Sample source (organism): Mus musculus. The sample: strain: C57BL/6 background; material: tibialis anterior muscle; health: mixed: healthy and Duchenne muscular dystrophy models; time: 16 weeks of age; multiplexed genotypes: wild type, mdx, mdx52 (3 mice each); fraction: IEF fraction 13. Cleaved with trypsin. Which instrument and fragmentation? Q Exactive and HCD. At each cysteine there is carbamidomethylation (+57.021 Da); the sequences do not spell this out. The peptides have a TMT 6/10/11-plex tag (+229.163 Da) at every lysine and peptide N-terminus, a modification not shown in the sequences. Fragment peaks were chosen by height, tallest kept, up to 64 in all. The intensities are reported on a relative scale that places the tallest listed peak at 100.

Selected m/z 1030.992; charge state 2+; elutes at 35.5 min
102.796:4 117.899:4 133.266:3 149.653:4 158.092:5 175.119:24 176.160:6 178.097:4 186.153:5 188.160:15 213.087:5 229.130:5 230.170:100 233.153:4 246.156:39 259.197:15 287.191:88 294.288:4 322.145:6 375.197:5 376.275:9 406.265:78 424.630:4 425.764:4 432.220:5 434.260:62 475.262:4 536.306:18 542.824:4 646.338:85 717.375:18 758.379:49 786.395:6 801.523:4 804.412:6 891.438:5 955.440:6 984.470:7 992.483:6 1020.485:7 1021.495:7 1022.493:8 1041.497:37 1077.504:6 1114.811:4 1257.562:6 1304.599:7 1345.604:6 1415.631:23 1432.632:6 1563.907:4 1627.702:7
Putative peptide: GFPDASSEGPEPTQGEAR
Est. probability: 99%
Other candidates: none
PTMs: only the fixed ones; Chemical formula: C84[13C]4H134N23[15N]O33; Intensity explained: 84%; Bond coverage: 13 of 17; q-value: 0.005; Taxon: Mus musculus; Precursor neutral mass: 2059.969 Da; Termini: one end was not made by the enzyme
What each peak is: y1 175.119, y2 246.156, y3 375.197, y4 432.220, y7 758.379, y9 984.470, y10 1041.497, y12 1257.562, y14 1415.631, y16 1627.702, b1 287.191, b2 434.260, b4 646.338, b5 717.375, b6 804.412, b7 891.438, b8 1020.485, b9 1077.504, y1-NH3 158.092, y2-NH3 229.130, b6-H2O 786.395, a1 259.197, a2 406.265, a8 992.483, internal-PD 213.087, cleaved tag 230.170, b8 iso1 1021.495, b8 iso2 1022.493